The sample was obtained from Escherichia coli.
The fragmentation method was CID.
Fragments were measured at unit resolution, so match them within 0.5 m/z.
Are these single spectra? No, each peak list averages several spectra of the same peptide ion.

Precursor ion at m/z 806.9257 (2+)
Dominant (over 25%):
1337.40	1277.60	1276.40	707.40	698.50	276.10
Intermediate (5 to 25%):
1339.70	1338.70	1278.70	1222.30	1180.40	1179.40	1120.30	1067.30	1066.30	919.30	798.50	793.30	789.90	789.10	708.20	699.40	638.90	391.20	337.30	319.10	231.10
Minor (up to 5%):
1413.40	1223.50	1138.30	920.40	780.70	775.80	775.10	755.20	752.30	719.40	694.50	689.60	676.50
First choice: AKHPLFVTNVDDTR, probability 99%
Modified residues: none
Chemical formula: C71H113N21O22
Monoisotopic mass: 1611.8369 Da
Intensity explained: 79%
Order taken from the database: A1-K2, N9-D11, T13-R14
Fragment matches: 698.50: y12-H2O^2 | 1276.40: y11 | 707.40: y12^2 | 1277.60: y11 M+1 | 1337.40: b12 | 276.10: y2 | 1066.30: y9 | 319.10: b3-H2O | 1179.40: y10 | 919.30: y8 | 1222.30: b11 | 1180.40: y10 M+1 | 638.90: y11^2 | 391.20: y3 | 793.30: b7 | 1067.30: y9 M+1 | 719.40: y6 | 1413.40: y12 | 775.10: b7-H2O | 1223.50: b11 M+1 | 920.40: y8 M+1